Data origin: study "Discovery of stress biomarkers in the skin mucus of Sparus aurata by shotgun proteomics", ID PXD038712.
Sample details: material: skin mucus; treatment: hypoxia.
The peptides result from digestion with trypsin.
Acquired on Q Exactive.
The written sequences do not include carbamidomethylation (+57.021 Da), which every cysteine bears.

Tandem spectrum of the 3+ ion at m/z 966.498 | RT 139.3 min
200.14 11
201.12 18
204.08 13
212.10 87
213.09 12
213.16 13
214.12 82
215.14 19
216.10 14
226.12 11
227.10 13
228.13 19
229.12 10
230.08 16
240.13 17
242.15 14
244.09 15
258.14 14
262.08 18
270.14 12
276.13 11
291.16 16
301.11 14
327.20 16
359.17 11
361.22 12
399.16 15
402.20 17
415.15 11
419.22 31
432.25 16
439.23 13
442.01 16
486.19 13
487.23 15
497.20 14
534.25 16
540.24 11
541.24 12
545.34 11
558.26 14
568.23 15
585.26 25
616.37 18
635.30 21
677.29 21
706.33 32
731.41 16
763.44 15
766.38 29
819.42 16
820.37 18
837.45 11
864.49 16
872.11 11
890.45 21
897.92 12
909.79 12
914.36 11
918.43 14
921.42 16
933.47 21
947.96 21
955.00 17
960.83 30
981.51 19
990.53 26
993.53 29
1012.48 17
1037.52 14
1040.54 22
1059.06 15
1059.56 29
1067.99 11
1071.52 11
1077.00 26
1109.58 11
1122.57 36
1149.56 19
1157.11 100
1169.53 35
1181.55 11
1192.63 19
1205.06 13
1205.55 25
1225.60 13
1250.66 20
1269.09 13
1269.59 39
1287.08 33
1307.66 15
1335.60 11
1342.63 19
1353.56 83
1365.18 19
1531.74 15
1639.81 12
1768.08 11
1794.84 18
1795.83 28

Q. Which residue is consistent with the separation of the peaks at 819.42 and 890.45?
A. Subtraction gives 71.03, which matches the residue mass of alanine (A) (71.04).

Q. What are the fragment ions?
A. y22++ at 1157.11; y7 at 706.33; y4 at 419.22; p-NH3+++ at 960.83; y20++ isotope at 1059.56; y19++ at 990.53; b6 at 585.26; y9 at 890.45; y6 at 635.30; y27+++ at 933.47; y23++ at 1192.63; y4-NH3 at 402.20; y18++ at 955.00; y8 at 819.42; y5 at 534.25; y3 at 291.16; b6-NH3 at 568.23; y20++ at 1059.06; y10 at 1037.52; b9 at 918.43; b5-NH3 at 497.20; int(AND) at 301.11; y12 at 1225.60; y26+++ at 909.79; y16 at 1639.81; int(ANDN) at 415.15

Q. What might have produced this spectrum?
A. VANDNAPVHALRPGFLSTFALATDQGSK (0.98)